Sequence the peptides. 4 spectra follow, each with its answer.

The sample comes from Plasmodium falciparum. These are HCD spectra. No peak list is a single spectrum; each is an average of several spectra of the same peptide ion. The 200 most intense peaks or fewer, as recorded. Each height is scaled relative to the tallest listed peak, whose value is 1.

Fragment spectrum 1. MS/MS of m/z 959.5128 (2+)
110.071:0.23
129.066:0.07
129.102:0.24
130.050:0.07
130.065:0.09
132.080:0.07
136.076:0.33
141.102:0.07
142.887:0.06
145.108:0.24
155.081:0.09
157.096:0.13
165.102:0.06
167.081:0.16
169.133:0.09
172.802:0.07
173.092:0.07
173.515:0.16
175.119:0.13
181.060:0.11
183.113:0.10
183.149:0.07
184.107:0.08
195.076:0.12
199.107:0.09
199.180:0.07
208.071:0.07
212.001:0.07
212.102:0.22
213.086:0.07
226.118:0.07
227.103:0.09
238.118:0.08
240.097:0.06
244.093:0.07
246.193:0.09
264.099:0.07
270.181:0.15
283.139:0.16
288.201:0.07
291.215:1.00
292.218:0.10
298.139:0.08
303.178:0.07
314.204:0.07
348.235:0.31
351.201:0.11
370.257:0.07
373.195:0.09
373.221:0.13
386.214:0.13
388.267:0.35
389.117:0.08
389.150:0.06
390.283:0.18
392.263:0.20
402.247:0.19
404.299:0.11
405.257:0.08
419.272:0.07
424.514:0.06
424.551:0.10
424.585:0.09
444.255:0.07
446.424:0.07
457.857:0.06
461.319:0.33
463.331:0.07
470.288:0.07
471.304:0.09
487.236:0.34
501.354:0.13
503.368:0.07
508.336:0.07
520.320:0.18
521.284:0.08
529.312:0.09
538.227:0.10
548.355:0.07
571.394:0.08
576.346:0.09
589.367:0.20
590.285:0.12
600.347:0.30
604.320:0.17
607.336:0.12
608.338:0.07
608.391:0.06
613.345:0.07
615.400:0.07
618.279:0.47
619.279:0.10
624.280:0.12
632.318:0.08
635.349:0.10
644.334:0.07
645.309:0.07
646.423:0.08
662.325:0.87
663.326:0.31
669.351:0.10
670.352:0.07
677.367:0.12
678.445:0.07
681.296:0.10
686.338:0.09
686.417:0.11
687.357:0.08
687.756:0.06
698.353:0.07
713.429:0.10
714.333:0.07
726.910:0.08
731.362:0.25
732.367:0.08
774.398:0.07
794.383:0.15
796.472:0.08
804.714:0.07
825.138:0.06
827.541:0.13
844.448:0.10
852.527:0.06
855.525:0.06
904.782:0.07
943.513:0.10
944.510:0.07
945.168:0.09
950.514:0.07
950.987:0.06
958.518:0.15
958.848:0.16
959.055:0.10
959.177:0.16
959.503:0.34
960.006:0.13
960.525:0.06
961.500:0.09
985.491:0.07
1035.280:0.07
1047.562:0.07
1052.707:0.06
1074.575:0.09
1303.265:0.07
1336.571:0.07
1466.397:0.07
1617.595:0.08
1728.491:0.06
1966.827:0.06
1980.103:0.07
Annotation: 175.119 [y(1)], 288.201 [y(2)], 589.367 [y(5)], 961.500 [y(8)], 1074.575 [y(9)], 373.195 [b(2)], 487.236 [b(3)], 618.279 [b(4)], 731.362 [b(5)], 844.448 [b(6)], 714.333 [b(5)-NH3], 590.285 [a(4)], 950.514 [precursor-H2O++], 950.987 [precursor-NH3++], 959.503 [precursor++], 145.108 [whole tag], 619.279 [b(4) isotope], 732.367 [b(5) isotope], 960.006 [precursor++ isotope]
Possible identities: {"(+144.10)-NNNMLIIENEISTIR": "90%"}
Theoretical neutral mass: 1917.0111 Da
Matched intensity: 17%
Order taken from the database: N1-N2, E8-E10, I11-T13

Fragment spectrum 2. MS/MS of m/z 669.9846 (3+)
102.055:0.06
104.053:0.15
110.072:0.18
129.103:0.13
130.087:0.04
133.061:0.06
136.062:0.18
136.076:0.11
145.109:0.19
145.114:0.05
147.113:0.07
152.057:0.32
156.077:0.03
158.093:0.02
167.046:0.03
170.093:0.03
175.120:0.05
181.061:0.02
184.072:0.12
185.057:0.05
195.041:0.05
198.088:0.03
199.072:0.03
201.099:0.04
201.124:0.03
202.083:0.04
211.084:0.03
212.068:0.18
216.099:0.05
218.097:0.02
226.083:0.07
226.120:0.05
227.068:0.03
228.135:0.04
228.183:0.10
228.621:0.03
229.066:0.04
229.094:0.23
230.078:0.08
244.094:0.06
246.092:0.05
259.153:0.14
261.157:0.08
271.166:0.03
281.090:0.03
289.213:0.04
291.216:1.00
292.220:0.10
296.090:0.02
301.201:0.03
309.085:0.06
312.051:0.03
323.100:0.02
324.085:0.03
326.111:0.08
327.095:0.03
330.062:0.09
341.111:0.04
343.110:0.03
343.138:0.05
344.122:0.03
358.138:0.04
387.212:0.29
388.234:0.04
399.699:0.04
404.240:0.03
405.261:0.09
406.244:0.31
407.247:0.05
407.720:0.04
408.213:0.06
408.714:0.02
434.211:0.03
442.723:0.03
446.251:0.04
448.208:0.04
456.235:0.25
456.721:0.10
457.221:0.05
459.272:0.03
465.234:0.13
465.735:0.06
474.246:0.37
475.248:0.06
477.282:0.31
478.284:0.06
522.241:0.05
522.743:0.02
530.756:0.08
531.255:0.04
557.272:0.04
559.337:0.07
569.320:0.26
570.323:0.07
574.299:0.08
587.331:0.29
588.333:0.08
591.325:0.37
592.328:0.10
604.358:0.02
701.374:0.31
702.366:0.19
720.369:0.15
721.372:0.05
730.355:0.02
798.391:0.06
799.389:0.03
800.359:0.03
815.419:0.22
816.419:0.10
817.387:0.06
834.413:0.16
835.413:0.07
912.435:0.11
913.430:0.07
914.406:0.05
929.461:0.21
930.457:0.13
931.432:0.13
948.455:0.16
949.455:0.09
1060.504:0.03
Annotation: 291.216 [y(1)], 406.244 [y(2)], 477.282 [y(3)], 591.325 [y(4)], 720.369 [y(5)], 834.413 [y(6)], 948.455 [y(7)], 259.153 [b(1)], 387.212 [b(2)], 474.246 [b(3)], 587.331 [b(4)], 701.374 [b(5)], 815.419 [b(6)], 929.461 [b(7)], 1060.504 [b(8)], 388.234 [y(2)-H2O], 459.272 [y(3)-H2O], 574.299 [y(4)-NH3], 817.387 [y(6)-NH3], 931.432 [y(7)-NH3], 456.235 [b(3)-H2O], 569.320 [b(4)-H2O], 798.391 [b(6)-NH3], 912.435 [b(7)-NH3], 446.251 [a(3)], 559.337 [a(4)], 198.088 [internal-QS-H2O], 201.099 [internal-NN-CO], 201.124 [internal-SI], 216.099 [internal-QS], 218.097 [internal-NM-CO], 226.083 [internal-NE-H2O], 228.135 [internal-IN], 229.094 [internal-NN], 244.094 [internal-NE], 246.092 [internal-NM], 343.138 [internal-NNN], 358.138 [internal-NNE], 102.055 [immonium E], 104.053 [immonium M], 145.109 [whole tag], 292.220 [y(1) isotope], 407.247 [y(2) isotope], 475.248 [b(3) isotope], 478.284 [y(3) isotope], 570.323 [b(4)-H2O isotope], 588.333 [b(4) isotope], 592.328 [y(4) isotope], 702.366 [b(5) isotope], 721.372 [y(5) isotope], 799.389 [b(6)-NH3 isotope], 816.419 [b(6) isotope], 835.413 [y(6) isotope], 913.430 [b(7)-NH3 isotope], 930.457 [b(7) isotope], 949.455 [y(7) isotope]
Possible identities: {"(+144.10)-NQSINNNMNNENADK(+144.10)": "99%"}
Theoretical neutral mass: 2006.9320 Da
Matched intensity: 67%
Order taken from the database: none

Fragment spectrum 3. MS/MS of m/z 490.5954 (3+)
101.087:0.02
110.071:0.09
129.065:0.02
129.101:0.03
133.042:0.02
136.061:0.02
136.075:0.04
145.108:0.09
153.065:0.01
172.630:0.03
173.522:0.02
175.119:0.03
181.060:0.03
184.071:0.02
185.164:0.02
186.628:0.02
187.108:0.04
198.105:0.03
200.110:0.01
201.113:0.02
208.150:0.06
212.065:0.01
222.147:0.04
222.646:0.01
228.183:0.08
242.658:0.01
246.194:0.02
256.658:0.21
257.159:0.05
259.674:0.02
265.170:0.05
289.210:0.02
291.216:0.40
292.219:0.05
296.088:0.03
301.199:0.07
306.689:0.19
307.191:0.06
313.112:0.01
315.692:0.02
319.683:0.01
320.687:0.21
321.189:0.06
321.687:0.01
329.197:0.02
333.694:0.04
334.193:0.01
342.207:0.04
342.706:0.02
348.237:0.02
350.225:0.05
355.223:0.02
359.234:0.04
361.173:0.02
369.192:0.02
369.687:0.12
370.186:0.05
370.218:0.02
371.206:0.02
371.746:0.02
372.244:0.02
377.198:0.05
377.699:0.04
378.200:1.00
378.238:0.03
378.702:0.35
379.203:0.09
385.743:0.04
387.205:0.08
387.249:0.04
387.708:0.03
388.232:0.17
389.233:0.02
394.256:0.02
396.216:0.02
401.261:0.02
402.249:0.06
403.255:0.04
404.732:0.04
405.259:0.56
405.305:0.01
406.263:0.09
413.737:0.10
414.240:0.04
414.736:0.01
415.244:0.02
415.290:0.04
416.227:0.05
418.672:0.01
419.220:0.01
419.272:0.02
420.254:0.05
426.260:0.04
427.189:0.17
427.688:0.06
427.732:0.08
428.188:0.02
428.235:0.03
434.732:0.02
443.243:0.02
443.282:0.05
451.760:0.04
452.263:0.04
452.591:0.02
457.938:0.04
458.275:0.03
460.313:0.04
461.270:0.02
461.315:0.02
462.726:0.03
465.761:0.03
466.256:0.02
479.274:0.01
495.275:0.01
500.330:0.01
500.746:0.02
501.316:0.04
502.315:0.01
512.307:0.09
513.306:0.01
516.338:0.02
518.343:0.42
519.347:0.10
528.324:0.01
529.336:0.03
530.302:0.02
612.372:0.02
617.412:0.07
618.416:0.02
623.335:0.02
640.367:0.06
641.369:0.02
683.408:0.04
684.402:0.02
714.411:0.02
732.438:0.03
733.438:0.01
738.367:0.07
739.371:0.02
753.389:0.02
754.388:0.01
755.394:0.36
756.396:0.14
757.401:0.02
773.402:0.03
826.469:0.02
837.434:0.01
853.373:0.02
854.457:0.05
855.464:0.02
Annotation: 291.216 [y(1)], 405.259 [y(2)], 518.343 [y(3)], 259.674 [y(3)++], 617.412 [y(4)], 732.438 [y(5)], 186.628 [b(2)++], 443.282 [b(3)], 222.147 [b(3)++], 853.373 [b(6)], 427.189 [b(6)++], 387.249 [y(2)-H2O], 388.232 [y(2)-NH3], 500.330 [y(3)-H2O], 501.316 [y(3)-NH3], 355.223 [b(2)-NH3], 426.260 [b(3)-NH3], 512.307 [b(4)-H3PO4], 256.658 [b(4)-H3PO4++], 640.367 [b(5)-H3PO4], 320.687 [b(5)-H3PO4++], 755.394 [b(6)-H3PO4], 378.200 [b(6)-H3PO4++], 418.672 [b(6)-NH3++], 854.457 [b(7)-H3PO4], 427.732 [b(7)-H3PO4++], 415.290 [a(3)], 457.938 [precursor-H3PO4+++], 145.108 [whole tag], 222.646 [b(3)++ isotope], 257.159 [b(4)-H3PO4++ isotope], 292.219 [y(1) isotope], 321.189 [b(5)-H3PO4++ isotope], 321.687 [b(5)-H3PO4++ 2nd isotope], 378.702 [b(6)-H3PO4++ isotope], 379.203 [b(6)-H3PO4++ 2nd isotope], 389.233 [y(2)-NH3 isotope], 406.263 [y(2) isotope], 427.688 [b(6)++ isotope], 428.188 [b(6)++ 2nd isotope], 428.235 [b(7)-H3PO4++ isotope], 458.275 [precursor-H3PO4+++ isotope], 502.315 [y(3)-NH3 isotope], 513.306 [b(4)-H3PO4 isotope], 519.347 [y(3) isotope], 618.416 [y(4) isotope], 641.369 [b(5)-H3PO4 isotope], 733.438 [y(5) isotope], 756.396 [b(6)-H3PO4 isotope], 757.401 [b(6)-H3PO4 2nd isotope], 855.464 [b(7)-H3PO4 isotope]
Possible identities: {"(+144.10)-RAAS(+79.97)QDVLNK(+144.10)": "99%"}
Theoretical neutral mass: 1468.7643 Da
Matched intensity: 64%
Order taken from the database: R1-A2, S4-Q5

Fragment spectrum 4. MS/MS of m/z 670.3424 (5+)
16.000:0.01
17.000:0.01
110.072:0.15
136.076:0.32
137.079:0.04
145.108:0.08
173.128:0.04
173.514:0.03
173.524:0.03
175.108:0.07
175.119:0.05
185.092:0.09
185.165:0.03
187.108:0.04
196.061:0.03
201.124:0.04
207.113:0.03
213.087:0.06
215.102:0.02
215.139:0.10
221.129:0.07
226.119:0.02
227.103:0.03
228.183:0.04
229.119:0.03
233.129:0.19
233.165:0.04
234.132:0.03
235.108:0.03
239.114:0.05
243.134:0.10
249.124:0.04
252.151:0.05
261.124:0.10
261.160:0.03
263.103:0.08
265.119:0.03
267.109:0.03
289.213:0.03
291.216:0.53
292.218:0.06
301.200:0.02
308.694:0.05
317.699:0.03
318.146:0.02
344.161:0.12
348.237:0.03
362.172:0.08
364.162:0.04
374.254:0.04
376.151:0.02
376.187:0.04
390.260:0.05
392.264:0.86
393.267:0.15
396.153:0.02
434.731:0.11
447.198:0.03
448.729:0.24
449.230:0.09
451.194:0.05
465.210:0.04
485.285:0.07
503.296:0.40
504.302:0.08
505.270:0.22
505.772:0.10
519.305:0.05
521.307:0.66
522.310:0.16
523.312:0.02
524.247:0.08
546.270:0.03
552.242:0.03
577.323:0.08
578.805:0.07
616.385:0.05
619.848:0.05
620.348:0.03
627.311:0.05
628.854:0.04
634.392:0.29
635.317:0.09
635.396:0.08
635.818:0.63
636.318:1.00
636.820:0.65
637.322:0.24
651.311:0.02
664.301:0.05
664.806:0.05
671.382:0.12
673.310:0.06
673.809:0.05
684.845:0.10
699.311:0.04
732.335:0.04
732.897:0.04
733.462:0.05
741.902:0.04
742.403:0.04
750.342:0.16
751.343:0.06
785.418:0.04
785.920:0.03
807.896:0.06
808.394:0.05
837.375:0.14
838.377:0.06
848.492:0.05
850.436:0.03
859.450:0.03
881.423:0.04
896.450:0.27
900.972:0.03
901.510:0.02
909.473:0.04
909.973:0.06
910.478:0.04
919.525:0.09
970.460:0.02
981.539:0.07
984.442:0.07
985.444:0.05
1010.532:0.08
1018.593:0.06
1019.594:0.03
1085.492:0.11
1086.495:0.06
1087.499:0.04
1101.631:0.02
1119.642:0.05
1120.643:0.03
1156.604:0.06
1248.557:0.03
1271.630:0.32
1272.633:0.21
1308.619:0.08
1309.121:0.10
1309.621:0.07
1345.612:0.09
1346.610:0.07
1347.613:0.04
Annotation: 291.216 [y(1)], 392.264 [y(2)], 521.307 [y(3)], 261.160 [y(3)++], 634.392 [y(4)], 317.699 [y(4)++], 733.462 [y(5)], 848.492 [y(6)], 919.525 [y(7)], 1018.593 [y(8)], 1119.642 [y(9)], 628.854 [y(10)++], 741.902 [y(12)++], 785.418 [y(13)++], 909.473 [y(15)++], 577.323 [b(3)], 635.818 [b(9)++], 374.254 [y(2)-H2O], 503.296 [y(3)-H2O], 252.151 [y(3)-H2O++], 616.385 [y(4)-H2O], 308.694 [y(4)-H2O++], 901.510 [y(7)-H2O], 1101.631 [y(9)-H2O], 619.848 [y(10)-H2O++], 732.897 [y(12)-H2O++], 850.436 [y(14)-NH3++], 627.311 [b(9)-NH3++], 807.896 [b(12)-NH3++], 881.423 [b(13)-NH3++], 173.128 [internal-TV-CO], 185.092 [internal-SP], 187.108 [internal-DV-CO], 201.124 [internal-TV], 207.113 [internal-FS-CO], 213.087 [internal-DP], 215.102 [internal-DV], 215.139 [internal-LE-CO], 221.129 [internal-TF-CO], 227.103 [internal-PE], 233.129 [internal-PY-CO], 235.108 [internal-FS], 239.114 [internal-HT], 243.134 [internal-LE], 249.124 [internal-TF], 261.124 [internal-PY], 263.103 [internal-FD], 265.119 [internal-YT], 267.109 [internal-EH], 344.161 [internal-PYT-H2O], 362.172 [internal-PYT], 364.162 [internal-PEH], 376.151 [internal-DPY], 376.187 [internal-IFD], 451.194 [internal-SPEH], 465.210 [internal-PEHT], 635.317 [internal-PEHTVA], 110.072 [immonium H], 136.076 [immonium Y], 145.108 [whole tag], 137.079 [immonium Y isotope], 234.132 [internal-PY-CO isotope], 292.218 [y(1) isotope], 393.267 [y(2) isotope], 504.302 [y(3)-H2O isotope], 522.310 [y(3) isotope], 523.312 [y(3) 2nd isotope], 620.348 [y(10)-H2O++ isotope], 635.396 [y(4) isotope], 742.403 [y(12)++ isotope], 785.920 [y(13)++ isotope], 808.394 [b(12)-NH3++ isotope], 909.973 [y(15)++ isotope], 910.478 [y(15)++ 2nd isotope], 1019.594 [y(8) isotope], 1120.643 [y(9) isotope]
Possible identities: {"(+144.10)-RFENGFIFDPYTFSPEHTVADVLETK(+144.10)": "99%"}
Theoretical neutral mass: 3346.6754 Da
Matched intensity: 54%
Order taken from the database: R1-E3, N4-D9, P10-Y11, T12-F13, P15-E16